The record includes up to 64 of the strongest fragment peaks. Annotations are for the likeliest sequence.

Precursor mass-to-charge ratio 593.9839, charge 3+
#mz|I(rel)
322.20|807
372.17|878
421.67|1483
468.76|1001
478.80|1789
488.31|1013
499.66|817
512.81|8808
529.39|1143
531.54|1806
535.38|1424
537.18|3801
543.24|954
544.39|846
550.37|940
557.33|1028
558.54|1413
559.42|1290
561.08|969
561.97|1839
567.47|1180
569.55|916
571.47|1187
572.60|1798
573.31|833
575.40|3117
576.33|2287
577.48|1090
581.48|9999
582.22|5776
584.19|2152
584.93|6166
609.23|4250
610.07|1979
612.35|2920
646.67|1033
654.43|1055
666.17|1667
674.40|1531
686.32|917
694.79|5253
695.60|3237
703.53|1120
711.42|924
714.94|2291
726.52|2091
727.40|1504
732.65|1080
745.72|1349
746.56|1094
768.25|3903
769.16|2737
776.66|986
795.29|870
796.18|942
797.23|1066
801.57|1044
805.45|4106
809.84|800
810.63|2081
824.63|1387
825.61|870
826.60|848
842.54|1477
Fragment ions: y11++ (584.93) | y15++ (805.45) | b15++ (768.25) | b6 (612.35) | y9++ (478.80) | y6 (674.40) | y8 (842.54) | y10++ (535.38) | b8 (824.63) | b14++ (703.53) | y4 (488.31) | b7 (711.42) | b8 isotope (825.61)
Hits:
1) GIPNMVVLNPADALEAR (confidence 0.99)
PTMs: none; Molecular formula: C77H130N22O24S; Matched intensity: 22%; Bonds covered: 9 of 16; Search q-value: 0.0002; From protein: Transketolase, central and C-terminal (Sedoheptulose-7-phosphate:D-glyceraldehyde-3-phosphate glycolaldehydetransferase) (tkt', Q185J5); Position in protein: 127-143; Species: Clostridioides difficile; Precursor neutral mass: 1778.930 Da; Order taken from the database: G1-I2, P3-V6, P10-A11, D12-A13, A16-R17

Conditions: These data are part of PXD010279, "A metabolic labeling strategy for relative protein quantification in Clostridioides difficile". Taxonomy: Clostridioides difficile 630. The study establishes 15N metabolic labeling for relative protein quantification in Clostridioides difficile 630Δerm. Cytosolic proteomes of cells grown in complex medium (BHI) and two minimal media (CDMM, CDCM), harvested in late exponential and early stationary phase in biological triplicates, were spiked with a 15N-labelled heavy standard and compared with label-free quantification (NSAF, LFQ). Conditions of this sample: strain: 630Δerm; material: cells; extract: cytosolic protein fraction; medium: brain heart infusion (BHI) complex medium; time: late exponential phase; internal standard: 15N-labelled cells grown on 15N-CDCM. For digestion, trypsin was used. Mass spectrometer: LTQ Orbitrap Velos. Fragmentation method: CID. Low-resolution MS/MS; allow 0.5 m/z on fragment masses.